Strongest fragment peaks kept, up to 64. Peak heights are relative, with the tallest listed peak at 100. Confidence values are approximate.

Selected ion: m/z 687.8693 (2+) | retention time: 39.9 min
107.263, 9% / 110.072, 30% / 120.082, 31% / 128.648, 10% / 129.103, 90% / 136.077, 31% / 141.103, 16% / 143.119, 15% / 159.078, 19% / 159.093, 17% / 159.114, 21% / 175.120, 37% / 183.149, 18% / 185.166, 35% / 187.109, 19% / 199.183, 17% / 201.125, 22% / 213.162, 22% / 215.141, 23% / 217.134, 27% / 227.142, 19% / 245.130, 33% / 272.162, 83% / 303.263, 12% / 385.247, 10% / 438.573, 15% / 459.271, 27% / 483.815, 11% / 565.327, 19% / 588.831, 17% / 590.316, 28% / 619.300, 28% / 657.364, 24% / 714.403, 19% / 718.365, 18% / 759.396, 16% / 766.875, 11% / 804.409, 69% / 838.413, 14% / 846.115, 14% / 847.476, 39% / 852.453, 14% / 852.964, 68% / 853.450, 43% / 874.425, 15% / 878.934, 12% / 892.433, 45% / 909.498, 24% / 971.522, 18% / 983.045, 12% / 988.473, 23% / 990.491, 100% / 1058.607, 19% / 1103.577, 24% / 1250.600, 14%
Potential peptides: {"SALLWDVMGGVAR": 0.99}
Modifications: none
Theoretical neutral mass: 1373.7126 Da
Precursor mass error: +8.4 ppm
Bond coverage: 7 of 12
Precursor neutral mass: 1373.724 Da
Order not fixed by the main ion series: S1-A2, D6-V7, G9-A12
Interpreted peaks: 159.078 -> b(2); 159.093 -> imm. W; 175.120 -> y(1); 272.162 -> b(3); 385.247 -> b(4); 459.271 -> y(5); 590.316 -> y(6); 804.409 -> y(8); 990.491 -> y(9); 1103.577 -> y(10)

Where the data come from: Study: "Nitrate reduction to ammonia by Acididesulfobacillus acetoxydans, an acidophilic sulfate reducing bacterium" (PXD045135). Species: Acididesulfobacillus acetoxydans. The protease used was trypsin. Mass spectrometer: Orbitrap Exploris 480. Fragmentation method: HCD.